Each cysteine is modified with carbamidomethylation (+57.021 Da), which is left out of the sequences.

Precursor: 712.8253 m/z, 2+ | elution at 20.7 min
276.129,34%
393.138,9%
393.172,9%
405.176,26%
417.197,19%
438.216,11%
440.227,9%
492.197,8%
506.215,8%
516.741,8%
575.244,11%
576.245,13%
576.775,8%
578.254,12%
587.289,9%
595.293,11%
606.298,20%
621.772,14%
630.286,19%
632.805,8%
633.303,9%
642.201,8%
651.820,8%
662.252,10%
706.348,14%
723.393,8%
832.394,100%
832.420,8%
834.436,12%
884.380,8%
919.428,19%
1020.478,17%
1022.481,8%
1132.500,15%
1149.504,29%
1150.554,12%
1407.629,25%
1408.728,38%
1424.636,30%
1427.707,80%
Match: FQETSPEGRPYN
Certainty: confident
Mods: none | Mass error: -0.5 ppm | Backbone bonds with an ion: 6 of 11 | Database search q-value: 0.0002 | Organism: Caulobacter vibrioides | Precursor neutral mass: 1423.636 Da | Order not shown by the fragments: F1-Q2, P6-E7, G8-R9, P10-N12
Fragment ions: y7 = 832.394, b2 = 276.129, precursor = 1424.636, y10 = 1149.504, b3 = 405.176, y5 = 606.298, y8 = 919.428, y11-H2O++ = 630.286, y9 = 1020.478, y10-NH3 = 1132.500, b5-H2O = 575.244, y3 = 393.172, int. PEGR = 440.227, b9++ = 516.741, b4 = 506.215

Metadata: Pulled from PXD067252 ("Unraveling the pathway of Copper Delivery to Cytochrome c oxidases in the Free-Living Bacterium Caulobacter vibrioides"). The sample material stems from Caulobacter vibrioides NA1000. The sample: strain: NA1000; material: whole cells. Peptides were produced with trypsin as the protease. Acquisition was done on timsTOF Pro.